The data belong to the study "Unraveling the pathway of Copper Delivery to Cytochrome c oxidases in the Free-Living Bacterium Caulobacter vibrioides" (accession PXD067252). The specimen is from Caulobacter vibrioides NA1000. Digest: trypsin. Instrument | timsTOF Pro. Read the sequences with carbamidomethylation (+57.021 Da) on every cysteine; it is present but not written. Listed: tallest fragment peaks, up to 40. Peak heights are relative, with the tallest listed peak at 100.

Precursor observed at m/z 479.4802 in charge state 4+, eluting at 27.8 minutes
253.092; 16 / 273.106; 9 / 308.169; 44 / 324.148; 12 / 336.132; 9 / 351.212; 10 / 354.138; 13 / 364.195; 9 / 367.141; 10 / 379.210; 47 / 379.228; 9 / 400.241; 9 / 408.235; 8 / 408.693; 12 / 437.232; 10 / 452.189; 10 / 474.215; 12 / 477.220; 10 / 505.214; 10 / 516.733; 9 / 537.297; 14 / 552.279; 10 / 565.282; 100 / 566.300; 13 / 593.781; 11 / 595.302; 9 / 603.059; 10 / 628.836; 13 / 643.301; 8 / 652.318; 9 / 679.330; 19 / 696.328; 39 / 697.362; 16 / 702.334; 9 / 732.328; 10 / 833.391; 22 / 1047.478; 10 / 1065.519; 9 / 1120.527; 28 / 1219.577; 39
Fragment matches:
y8: 833.391
y11: 1120.527
b3: 308.169
b4: 379.210
b5: 565.282
b6: 696.328
b11: 1219.577
y8-NH3 2+: 408.693
y10-NH3 2+: 516.733
a4: 351.212
a5: 537.297
DH internal: 253.092
TDH-H2O internal: 336.132
TDH internal: 354.138
Proposed sequence: HGLAWMVATDHGGPNHSK (90%)
Modified residues: none
Chemical formula: C83H123N27O24S
Calculated mass: 1913.8955 Da
Error: -2.0 ppm
Bond coverage: 7 of 17
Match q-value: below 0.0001